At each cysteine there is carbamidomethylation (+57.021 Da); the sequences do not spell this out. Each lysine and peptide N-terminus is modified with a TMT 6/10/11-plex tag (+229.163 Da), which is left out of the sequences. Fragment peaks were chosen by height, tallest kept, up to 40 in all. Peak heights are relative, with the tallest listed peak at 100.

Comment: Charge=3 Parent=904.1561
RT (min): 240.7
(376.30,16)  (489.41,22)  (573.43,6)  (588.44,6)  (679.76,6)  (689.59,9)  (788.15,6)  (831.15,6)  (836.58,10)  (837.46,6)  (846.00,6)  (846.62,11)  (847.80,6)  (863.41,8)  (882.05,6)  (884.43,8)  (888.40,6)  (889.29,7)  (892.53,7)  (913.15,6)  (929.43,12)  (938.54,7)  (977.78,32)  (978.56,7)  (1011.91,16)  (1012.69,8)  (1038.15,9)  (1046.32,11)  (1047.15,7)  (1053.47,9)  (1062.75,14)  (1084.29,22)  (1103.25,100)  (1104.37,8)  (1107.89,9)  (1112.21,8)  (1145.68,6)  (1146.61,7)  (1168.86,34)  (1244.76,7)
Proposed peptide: AEGISVEMVVIEDDSAFTVLK
Posterior probability: 0.99
Modifications: only the fixed ones
Molecular formula: C115[13C]8H202N24[15N]2O39S
Error: -3.2 ppm
Intensity explained: 17%
Bonds covered: 7 of 20
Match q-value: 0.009
Protein match: Triokinase/FMN cyclase (Tkfc, Q4KLZ6)
Observed mass: 2709.446 Da
Order taken from the database: A1-V9, I11-A16
Annotated peaks:
(376.30,16) [y1]  (489.41,22) [y2]  (573.43,6) [n/a]  (588.44,6) [y3]  (679.76,6) [n/a]  (689.59,9) [y4]  (788.15,6) [n/a]  (831.15,6) [n/a]  (836.58,10) [y5]  (837.46,6) [y5 isotope]  (846.00,6) [n/a]  (846.62,11) [n/a]  (847.80,6) [n/a]  (863.41,8) [n/a]  (882.05,6) [n/a]  (884.43,8) [n/a]  (888.40,6) [n/a]  (889.29,7) [n/a]  (892.53,7) [n/a]  (913.15,6) [n/a]  (929.43,12) [n/a]  (938.54,7) [n/a]  (977.78,32) [n/a]  (978.56,7) [n/a]  (1011.91,16) [n/a]  (1012.69,8) [n/a]  (1038.15,9) [n/a]  (1046.32,11) [n/a]  (1047.15,7) [n/a]  (1053.47,9) [n/a]  (1062.75,14) [n/a]  (1084.29,22) [n/a]  (1103.25,100) [n/a]  (1104.37,8) [n/a]  (1107.89,9) [n/a]  (1112.21,8) [n/a]  (1145.68,6) [b9]  (1146.61,7) [n/a]  (1168.86,34) [n/a]  (1244.76,7) [b10]

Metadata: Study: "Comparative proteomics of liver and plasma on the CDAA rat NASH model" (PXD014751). Sample source (organism): Rattus norvegicus. The sample was digested using trypsin. Acquisition: CID on Orbitrap Fusion Lumos. Expect fragment mass errors of up to 0.5 m/z.